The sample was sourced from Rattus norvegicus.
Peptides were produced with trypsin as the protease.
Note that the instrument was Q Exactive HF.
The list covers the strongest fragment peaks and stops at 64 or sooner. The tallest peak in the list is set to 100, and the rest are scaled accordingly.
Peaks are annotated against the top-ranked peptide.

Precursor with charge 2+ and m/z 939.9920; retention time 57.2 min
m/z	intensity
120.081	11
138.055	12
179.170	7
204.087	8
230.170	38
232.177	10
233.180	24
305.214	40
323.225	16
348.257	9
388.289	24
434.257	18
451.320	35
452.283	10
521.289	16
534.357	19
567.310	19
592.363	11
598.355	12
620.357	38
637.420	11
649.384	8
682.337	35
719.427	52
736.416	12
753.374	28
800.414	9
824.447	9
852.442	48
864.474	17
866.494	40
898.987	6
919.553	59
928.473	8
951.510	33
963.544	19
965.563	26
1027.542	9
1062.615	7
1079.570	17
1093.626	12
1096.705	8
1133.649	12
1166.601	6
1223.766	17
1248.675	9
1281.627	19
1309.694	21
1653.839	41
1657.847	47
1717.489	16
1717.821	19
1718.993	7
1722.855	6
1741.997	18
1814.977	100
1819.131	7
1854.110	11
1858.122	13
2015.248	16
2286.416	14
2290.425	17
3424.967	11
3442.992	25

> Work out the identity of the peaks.
451.32 y1+ +K(tmtpro), 598.36 y2+ +M(ox), 800.41 y4+ +SD, 928.47 y5+ +Q, 1027.54 y6+ +V, 452.28 b1+ +(tmtpro)-F, 567.31 b2+ +D, 682.34 b3+ +D, 753.37 b4+ +A, 852.44 b5+ +V, 951.51 b6+ +V, 1079.57 b7+ +Q, 1166.60 b8+ +S, 1281.63 b9+ +D, 534.36 y2-CH4SO+, 649.38 y3-CH4SO+, 736.42 y4-CH4SO+, 864.47 y5-CH4SO+, 963.54 y6-CH4SO+, 1062.62 y7-CH4SO+, 1133.65 y8-CH4SO+, 1248.68 y9-CH4SO+, 824.45 a5+, 120.08 immonium F, 305.21 cleaved tag

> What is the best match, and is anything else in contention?
(tmtpro)-FDDAVVQSDM(ox)K(tmtpro) (confidence 99%)

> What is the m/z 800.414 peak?
Ion y4+ is the peak at m/z 800.414: the last 4 residues (SDMK), charge 1+.